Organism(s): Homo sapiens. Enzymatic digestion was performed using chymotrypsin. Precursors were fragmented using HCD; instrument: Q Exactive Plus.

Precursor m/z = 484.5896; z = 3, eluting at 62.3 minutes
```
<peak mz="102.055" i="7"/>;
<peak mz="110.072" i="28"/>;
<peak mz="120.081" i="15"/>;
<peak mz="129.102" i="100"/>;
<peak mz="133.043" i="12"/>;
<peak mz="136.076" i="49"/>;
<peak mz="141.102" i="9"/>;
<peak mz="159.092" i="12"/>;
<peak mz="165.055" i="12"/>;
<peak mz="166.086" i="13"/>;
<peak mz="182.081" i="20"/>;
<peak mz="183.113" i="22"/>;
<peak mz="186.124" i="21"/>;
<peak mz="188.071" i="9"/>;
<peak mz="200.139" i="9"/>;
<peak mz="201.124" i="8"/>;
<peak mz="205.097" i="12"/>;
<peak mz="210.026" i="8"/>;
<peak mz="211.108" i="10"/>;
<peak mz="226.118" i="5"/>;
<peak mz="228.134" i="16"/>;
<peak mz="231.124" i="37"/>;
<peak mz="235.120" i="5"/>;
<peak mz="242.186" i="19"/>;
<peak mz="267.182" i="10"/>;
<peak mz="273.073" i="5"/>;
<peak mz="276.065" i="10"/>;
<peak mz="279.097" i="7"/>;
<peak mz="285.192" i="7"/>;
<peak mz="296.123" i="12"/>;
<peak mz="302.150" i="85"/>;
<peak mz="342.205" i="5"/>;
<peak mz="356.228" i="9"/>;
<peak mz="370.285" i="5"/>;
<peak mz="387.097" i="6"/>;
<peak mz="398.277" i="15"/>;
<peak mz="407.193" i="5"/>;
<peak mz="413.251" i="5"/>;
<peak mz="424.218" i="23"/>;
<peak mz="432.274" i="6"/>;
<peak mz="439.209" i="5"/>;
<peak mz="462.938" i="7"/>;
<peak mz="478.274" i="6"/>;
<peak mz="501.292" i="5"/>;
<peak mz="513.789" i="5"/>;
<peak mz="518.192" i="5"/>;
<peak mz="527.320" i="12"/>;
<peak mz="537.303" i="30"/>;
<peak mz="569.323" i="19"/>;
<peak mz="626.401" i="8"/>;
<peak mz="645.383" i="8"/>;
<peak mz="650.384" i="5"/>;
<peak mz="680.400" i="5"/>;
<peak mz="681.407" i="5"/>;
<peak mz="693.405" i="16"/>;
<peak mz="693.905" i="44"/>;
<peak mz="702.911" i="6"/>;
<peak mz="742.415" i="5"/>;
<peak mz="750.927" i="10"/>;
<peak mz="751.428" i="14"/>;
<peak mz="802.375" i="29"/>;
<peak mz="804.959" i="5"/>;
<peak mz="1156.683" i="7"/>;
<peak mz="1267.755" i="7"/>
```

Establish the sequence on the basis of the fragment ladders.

Precursor m/z 484.5896, charge 3+, neutral mass 1450.747 Da.

The y series goes from the C-terminus, and its starting value is water plus a proton (19.018):
y1 182.081: +163.063 = Y
y2 296.123: +114.042 = N
y3 424.218: +128.095 = K
y4 537.303: +113.085 = L/I
y5 650.384: +113.081 = L/I
Step from the last y ion to MH+: 801.37 = an unread stretch

b-ion ladder, read starting at the N-terminus, from a single proton (1.007):
b2 186.124: +185.117 = a gap that fits G + K (order open)
b3 285.192: +99.068 = V
b4 398.277: +113.085 = L/I
b5 527.320: +129.043 = E
b7 802.375: +275.055 = a gap that fits C(+57.02) + D (order open)

The steps fix [185.117 Da]VLE[275.055 Da]LLKNY, where a mass stands for residues that they leave open. L is written for L/I.

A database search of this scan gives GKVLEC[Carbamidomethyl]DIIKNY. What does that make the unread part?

185.117: GK, 185.116 by calculation
275.055: C[Carbamidomethyl]D, 275.058 by calculation
The whole peptide comes to 1450.749 Da, against 1450.747 measured.

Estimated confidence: very strong, 99%
Fragment ions: 102.06 immonium E, 133.04 immonium C(cam), 136.08 immonium Y, 182.08 y(1), 186.12 b(2), 267.18 b(3)-H2O, 279.10 y(2)-NH3, 285.19 b(3), 296.12 y(2), 356.23 int(IKN), 398.28 b(4), 407.19 y(3)-NH3, 424.22 y(3), 518.19 int(LEC[Carbamidomethyl]D), 527.32 b(5), 537.30 y(4), 650.38 y(5), 802.38 b(7)